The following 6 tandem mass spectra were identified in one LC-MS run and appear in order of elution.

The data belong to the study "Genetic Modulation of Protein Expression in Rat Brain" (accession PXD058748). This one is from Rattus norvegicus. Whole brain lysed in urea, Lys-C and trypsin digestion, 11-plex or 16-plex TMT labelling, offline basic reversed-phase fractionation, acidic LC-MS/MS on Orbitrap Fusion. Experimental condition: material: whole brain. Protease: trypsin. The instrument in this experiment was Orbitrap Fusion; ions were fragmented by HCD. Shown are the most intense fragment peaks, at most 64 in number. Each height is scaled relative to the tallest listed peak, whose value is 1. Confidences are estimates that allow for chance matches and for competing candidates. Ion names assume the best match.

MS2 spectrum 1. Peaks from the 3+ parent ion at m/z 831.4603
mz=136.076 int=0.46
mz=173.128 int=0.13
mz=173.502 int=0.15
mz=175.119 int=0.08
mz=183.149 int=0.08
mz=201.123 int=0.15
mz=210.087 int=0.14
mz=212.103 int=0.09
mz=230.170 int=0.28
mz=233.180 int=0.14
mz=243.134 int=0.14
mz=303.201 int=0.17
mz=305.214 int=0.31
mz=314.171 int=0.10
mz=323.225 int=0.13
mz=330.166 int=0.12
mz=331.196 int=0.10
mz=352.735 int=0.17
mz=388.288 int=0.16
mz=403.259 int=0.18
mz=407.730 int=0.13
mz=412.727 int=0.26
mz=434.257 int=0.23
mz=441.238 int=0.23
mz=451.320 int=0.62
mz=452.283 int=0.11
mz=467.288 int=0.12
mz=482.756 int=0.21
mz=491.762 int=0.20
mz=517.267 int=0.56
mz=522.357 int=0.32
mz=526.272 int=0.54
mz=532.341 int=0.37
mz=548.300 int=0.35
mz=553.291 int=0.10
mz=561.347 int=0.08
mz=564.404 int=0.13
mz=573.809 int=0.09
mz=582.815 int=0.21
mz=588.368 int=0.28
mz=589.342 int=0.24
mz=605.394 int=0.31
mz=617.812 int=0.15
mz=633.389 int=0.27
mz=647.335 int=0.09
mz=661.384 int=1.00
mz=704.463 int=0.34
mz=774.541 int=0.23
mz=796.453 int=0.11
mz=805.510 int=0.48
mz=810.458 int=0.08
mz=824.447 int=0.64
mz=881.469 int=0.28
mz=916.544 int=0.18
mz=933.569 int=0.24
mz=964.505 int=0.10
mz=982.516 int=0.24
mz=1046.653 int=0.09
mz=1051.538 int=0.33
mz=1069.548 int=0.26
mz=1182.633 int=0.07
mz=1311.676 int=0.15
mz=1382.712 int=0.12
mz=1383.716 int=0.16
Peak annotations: 451.32 -> y1+, 522.36 -> y2+, 434.26 -> b1+, 548.30 -> b2+, 661.38 -> b3+, 824.45 -> b4+, 881.47 -> b5+, 982.52 -> b6+, 1069.55 -> b7+, 1182.63 -> b8+, 1311.68 -> b9+, 1382.71 -> b10+, 605.39 -> y3-CH4SO+, 704.46 -> y4-CH4SO+, 805.51 -> y5-CH4SO+, 933.57 -> y6-CH4SO+, 1046.65 -> y7-CH4SO+, 964.51 -> b6-H2O+, 1051.54 -> b7-H2O+, 633.39 -> a3+, 796.45 -> a4+, 314.17 -> internal-LEA, 330.17 -> internal-SLE, 136.08 -> immonium Y, 305.21 -> tag ion, 1383.72 -> b10+ isotope
Candidates, best first:
1. [TMTpro]-ENLYGTSLEAIQTVM[Oxidation]AK[TMTpro] [confident, 99%]

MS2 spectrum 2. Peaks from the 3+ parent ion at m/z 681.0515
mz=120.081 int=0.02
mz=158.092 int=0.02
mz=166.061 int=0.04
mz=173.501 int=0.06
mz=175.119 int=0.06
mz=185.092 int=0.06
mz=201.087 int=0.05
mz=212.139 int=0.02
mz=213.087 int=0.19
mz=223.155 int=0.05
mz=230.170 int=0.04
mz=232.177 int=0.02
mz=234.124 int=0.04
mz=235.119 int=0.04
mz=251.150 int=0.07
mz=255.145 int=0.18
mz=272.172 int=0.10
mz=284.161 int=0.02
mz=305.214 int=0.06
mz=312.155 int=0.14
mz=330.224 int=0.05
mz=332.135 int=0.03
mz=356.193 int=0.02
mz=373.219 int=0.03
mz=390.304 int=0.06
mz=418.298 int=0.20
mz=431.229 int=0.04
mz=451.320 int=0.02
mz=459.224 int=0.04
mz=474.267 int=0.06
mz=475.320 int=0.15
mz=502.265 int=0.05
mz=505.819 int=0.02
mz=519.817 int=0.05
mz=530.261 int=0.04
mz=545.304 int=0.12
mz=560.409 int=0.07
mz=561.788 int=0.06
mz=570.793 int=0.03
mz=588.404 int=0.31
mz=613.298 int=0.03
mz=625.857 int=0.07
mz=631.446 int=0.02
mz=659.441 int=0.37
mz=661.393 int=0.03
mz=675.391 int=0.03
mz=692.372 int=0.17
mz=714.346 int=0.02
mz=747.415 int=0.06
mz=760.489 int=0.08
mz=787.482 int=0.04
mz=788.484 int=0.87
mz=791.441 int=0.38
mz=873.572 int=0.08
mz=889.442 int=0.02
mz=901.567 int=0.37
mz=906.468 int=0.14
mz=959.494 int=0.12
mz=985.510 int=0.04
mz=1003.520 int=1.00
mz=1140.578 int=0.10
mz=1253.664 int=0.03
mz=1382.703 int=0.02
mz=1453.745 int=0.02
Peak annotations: 175.12 -> y1+, 272.17 -> y2+, 373.22 -> y3+, 474.27 -> y4+, 545.30 -> y5+, 692.37 -> y6+, 791.44 -> y7+, 906.47 -> y8+, 1003.52 -> y9+, 502.27 -> y9++, 1140.58 -> y10+, 570.79 -> y10++, 1253.66 -> y11+, 1382.70 -> y12+, 1453.75 -> y13+, 418.30 -> b1+, 475.32 -> b2+, 588.40 -> b3+, 659.44 -> b4+, 788.48 -> b5+, 901.57 -> b6+, 519.82 -> b7++, 625.86 -> b9++, 675.39 -> b10++, 158.09 -> y1-NH3+, 255.15 -> y2-NH3+, 356.19 -> y3-NH3+, 889.44 -> y8-NH3+, 985.51 -> y9-H2O+, 561.79 -> y10-H2O++, 390.30 -> a1+, 560.41 -> a3+, 631.45 -> a4+, 760.49 -> a5+, 873.57 -> a6+, 185.09 -> internal-PD-CO, 201.09 -> internal-AE, 213.09 -> internal-PD, 223.16 -> internal-LH-CO, 235.12 -> internal-HP, 251.15 -> internal-LH, 312.16 -> internal-PDV, 459.22 -> internal-PDVF, 530.26 -> internal-PDVFA, 120.08 -> immonium F, 305.21 -> tag ion
Candidates, best first:
1. [TMTpro]-IGLAELHPDVFATTPR [confident, 99%]

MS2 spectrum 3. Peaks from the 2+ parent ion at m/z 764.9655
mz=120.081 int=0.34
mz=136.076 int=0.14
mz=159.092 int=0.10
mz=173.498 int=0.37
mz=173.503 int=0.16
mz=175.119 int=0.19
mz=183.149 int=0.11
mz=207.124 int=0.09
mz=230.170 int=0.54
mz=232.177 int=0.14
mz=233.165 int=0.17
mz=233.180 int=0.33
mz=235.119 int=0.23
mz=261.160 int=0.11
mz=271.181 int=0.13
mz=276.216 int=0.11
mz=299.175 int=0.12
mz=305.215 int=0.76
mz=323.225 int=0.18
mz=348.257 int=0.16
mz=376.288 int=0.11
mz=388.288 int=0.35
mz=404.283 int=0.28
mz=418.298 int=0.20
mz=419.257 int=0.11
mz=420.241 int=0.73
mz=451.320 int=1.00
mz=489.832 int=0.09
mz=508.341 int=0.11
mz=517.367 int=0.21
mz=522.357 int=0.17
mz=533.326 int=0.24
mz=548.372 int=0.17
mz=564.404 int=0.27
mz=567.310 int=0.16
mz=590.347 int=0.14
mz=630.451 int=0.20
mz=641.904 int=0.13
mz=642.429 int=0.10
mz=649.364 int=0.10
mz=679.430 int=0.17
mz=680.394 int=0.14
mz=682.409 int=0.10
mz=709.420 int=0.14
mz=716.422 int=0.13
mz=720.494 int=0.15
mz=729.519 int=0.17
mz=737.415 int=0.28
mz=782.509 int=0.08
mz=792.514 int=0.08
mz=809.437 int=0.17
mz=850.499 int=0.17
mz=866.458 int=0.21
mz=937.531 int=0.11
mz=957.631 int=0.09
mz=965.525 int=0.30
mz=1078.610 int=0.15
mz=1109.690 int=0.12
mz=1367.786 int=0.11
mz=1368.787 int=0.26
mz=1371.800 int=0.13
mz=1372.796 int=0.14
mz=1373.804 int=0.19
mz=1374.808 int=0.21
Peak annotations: 451.32 -> y1+, 564.40 -> y2+, 720.49 -> y4+, 1109.69 -> y7+, 420.24 -> b1+, 567.31 -> b2+, 680.39 -> b3+, 809.44 -> b4+, 866.46 -> b5+, 965.53 -> b6+, 1078.61 -> b7+, 937.53 -> a6+, 120.08 -> immonium F, 305.22 -> tag ion
Candidates, best first:
1. [TMTpro]-DFLEGVIK[TMTpro] [confident, 99%]

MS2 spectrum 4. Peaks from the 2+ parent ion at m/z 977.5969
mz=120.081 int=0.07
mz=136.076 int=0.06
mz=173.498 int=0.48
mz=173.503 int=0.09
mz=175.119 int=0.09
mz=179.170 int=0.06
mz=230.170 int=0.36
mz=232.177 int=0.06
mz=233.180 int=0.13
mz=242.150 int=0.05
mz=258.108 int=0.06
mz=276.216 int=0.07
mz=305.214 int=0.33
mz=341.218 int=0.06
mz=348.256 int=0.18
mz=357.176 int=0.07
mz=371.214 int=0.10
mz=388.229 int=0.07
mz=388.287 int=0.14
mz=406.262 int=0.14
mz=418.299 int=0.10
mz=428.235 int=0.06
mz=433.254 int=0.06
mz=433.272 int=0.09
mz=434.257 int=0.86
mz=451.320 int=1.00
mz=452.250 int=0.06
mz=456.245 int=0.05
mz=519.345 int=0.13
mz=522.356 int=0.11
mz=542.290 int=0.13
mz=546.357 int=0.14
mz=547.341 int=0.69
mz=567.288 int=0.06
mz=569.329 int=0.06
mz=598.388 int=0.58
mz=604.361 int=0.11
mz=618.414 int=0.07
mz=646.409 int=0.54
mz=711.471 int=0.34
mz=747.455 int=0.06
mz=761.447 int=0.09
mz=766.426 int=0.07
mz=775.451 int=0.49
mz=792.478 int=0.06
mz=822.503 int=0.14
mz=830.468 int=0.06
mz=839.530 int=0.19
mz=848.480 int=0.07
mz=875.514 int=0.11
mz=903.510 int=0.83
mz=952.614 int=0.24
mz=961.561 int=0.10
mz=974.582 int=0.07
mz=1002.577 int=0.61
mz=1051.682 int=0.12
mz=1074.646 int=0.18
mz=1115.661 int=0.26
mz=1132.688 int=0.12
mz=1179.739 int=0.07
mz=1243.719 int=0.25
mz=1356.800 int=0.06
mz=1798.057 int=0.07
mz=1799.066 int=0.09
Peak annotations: 451.32 -> y1+, 598.39 -> y2+, 711.47 -> y3+, 839.53 -> y4+, 952.61 -> y5+, 1051.68 -> y6+, 1179.74 -> y7+, 434.26 -> b1+, 547.34 -> b2+, 646.41 -> b3+, 775.45 -> b4+, 903.51 -> b5+, 1002.58 -> b6+, 1115.66 -> b7+, 1243.72 -> b8+, 1356.80 -> b9+, 822.50 -> y4-NH3+, 406.26 -> a1+, 519.35 -> a2+, 618.41 -> a3+, 747.46 -> a4+, 875.51 -> a5+, 974.58 -> a6+, 242.15 -> internal-IQ, 258.11 -> internal-EQ, 341.22 -> internal-QVI, 357.18 -> internal-VEQ, 456.25 -> internal-VEQV, 120.08 -> immonium F, 305.21 -> tag ion
Candidates, best first:
1. [TMTpro]-EIVEQVIQLFK[TMTpro] [confident, 99%]

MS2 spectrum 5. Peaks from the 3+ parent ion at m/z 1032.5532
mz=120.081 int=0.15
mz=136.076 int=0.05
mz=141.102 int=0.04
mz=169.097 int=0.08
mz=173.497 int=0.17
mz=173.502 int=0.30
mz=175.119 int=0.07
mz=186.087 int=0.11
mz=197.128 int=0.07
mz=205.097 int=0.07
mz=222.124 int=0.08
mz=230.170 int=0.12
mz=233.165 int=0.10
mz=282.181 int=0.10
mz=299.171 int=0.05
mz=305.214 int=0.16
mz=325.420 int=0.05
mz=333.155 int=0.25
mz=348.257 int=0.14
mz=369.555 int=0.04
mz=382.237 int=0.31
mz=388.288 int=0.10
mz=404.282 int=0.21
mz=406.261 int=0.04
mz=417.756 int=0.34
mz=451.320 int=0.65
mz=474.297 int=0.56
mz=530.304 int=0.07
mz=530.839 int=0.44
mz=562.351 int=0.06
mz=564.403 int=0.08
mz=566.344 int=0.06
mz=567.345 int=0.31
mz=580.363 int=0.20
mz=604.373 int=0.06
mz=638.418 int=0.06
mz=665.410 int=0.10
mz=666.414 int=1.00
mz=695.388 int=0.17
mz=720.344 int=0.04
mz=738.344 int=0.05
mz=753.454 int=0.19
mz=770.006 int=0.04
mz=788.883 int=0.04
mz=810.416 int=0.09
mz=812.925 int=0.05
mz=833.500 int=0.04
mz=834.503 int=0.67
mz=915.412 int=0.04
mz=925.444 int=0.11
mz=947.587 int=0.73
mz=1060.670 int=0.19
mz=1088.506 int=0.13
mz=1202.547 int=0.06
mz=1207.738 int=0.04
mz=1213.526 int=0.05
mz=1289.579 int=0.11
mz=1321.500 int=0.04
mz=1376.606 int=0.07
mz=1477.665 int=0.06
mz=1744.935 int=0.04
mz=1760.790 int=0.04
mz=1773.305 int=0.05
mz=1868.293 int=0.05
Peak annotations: 451.32 -> y1+, 580.36 -> y2+, 695.39 -> y3+, 810.42 -> y4+, 925.44 -> y5+, 1088.51 -> y6+, 1202.55 -> y7+, 1289.58 -> y8+, 1376.61 -> y9+, 1477.67 -> y10+, 404.28 -> b1+, 567.35 -> b2+, 666.41 -> b3+, 834.50 -> b5+, 947.59 -> b6+, 1060.67 -> b7+, 1207.74 -> b8+, 562.35 -> y2-H2O+, 638.42 -> a3+, 141.10 -> internal-PA-CO, 169.10 -> internal-PA, 186.09 -> internal-GQ, 197.13 -> internal-VP, 205.10 -> internal-FG, 282.18 -> internal-PAL, 299.17 -> internal-GQL, 333.16 -> internal-FGQ, 120.08 -> immonium F, 136.08 -> immonium Y, 305.21 -> tag ion
Candidates, best first:
1. [TMTpro]-VYVPALIFGQLLTSSNYDDDEK[TMTpro] [confident, 99%]

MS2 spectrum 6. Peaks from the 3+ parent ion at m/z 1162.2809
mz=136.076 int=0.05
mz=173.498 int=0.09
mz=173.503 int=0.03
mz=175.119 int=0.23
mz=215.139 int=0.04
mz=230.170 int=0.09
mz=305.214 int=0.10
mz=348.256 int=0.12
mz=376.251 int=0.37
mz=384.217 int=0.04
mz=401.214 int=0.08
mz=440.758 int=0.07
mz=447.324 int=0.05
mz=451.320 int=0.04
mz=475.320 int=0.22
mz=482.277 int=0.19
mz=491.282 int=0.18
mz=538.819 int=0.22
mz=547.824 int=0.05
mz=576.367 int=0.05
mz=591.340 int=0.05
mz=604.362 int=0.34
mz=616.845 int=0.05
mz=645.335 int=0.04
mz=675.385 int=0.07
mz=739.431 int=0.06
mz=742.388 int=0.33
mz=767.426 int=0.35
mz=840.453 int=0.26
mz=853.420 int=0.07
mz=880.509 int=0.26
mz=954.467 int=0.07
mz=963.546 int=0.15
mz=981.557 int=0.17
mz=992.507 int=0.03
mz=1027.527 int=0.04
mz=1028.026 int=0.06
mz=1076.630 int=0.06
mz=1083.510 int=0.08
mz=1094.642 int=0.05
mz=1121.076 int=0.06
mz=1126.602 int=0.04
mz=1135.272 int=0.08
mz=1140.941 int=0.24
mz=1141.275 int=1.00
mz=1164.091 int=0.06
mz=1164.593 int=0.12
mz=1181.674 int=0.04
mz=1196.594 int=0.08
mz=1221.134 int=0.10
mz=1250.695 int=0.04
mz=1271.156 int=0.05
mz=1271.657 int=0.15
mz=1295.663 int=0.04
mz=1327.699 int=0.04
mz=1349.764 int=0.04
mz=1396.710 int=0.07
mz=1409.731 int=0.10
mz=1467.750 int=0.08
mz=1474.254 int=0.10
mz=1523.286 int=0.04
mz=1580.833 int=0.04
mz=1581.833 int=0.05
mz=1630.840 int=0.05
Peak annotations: 175.12 -> y1+, 401.21 -> y3+, 645.34 -> y5+, 742.39 -> y6+, 376.25 -> b1+, 475.32 -> b2+, 604.36 -> b3+, 767.43 -> b4+, 880.51 -> b5+, 981.56 -> b6+, 1094.64 -> b7+, 1181.67 -> b8+, 954.47 -> y8-CH4SO+, 1083.51 -> y9-CH4SO+, 1196.59 -> y10-CH4SO+, 1295.66 -> y11-CH4SO+, 1396.71 -> y12-CH4SO+, 1467.75 -> y13-CH4SO+, 1580.83 -> y14-CH4SO+, 963.55 -> b6-H2O+, 1076.63 -> b7-H2O+, 1250.70 -> b9-H2O+, 1349.76 -> b10-H2O+, 348.26 -> a1+, 447.32 -> a2+, 576.37 -> a3+, 739.43 -> a4+, 1140.94 -> precursor-CH4SO+++, 215.14 -> internal-LT, 136.08 -> immonium Y, 305.21 -> tag ion, 1581.83 -> y14-CH4SO+ isotope
Candidates, best first:
1. [TMTpro]-AVEYLTLSSVASTDVLATVLEEM[Oxidation]PPFPER [probable, 90%]